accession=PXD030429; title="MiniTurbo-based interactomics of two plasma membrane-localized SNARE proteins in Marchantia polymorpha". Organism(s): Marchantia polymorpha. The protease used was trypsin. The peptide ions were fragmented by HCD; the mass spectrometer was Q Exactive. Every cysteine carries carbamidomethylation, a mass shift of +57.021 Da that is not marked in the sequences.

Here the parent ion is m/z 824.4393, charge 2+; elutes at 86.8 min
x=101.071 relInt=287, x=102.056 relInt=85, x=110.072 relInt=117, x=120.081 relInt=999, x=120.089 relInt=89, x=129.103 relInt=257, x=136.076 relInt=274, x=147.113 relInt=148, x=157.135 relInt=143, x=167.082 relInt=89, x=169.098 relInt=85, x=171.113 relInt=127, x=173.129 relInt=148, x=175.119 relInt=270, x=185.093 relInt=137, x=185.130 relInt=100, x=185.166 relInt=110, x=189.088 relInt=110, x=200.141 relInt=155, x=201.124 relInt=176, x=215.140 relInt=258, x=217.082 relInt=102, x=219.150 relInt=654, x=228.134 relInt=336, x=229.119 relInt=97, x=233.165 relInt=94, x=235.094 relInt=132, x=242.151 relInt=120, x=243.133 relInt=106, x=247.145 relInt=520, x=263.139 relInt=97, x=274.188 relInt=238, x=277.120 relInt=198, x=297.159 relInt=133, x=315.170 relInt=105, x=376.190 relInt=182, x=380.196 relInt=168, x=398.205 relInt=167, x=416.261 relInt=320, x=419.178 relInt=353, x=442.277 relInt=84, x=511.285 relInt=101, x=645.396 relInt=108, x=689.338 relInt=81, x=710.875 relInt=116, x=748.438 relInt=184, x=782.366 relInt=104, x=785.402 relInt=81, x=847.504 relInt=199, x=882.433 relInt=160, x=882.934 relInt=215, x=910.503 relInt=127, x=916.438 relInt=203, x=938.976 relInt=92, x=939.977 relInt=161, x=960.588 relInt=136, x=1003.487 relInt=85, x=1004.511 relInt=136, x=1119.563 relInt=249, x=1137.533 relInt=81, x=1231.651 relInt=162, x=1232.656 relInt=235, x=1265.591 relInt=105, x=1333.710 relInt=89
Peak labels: 147.113 (y1 +K); 645.396 (y5); 1119.563 (y9); 1232.656 (y10 +L); 1333.710 (y11 +T); 710.875 (y12^2 +S); 228.134 (b2 +(carb)-AL); 315.170 (b3 +S); 1003.487 (b9); 129.103 (y1-H2O); 297.159 (b3-H2O); 398.205 (b4-H2O); 511.285 (b5-H2O); 200.141 (a2); 101.071 (imm(Q)); 102.056 (imm(E))
Putative peptide: (carb)-ALSTLDMEVEQIKK
Certainty: very low
Not ruled out: n/a